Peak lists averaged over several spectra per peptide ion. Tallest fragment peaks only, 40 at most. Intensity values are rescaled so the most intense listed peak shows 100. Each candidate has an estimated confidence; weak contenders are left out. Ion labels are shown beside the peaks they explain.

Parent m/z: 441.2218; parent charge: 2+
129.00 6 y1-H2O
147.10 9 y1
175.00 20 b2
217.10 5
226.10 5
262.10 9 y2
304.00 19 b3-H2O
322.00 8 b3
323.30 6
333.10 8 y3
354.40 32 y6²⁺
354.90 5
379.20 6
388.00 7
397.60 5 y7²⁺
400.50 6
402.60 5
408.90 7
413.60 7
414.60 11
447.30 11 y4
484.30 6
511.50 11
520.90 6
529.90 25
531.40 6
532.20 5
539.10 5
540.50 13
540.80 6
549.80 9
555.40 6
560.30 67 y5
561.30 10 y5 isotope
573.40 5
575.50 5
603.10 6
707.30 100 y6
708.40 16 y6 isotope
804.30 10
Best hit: SSFLNADK [0.99]
Chemical formula: C38H60N10O14; Theoretical neutral mass: 880.4290 Da; Intensity explained: 62%; Bonds covered: 7 of 7; Species: Schizosaccharomyces pombe

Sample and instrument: The sample analysed here came from Schizosaccharomyces pombe. Peptide fragmentation: CID. Low-resolution MS/MS; allow 0.5 m/z on fragment masses.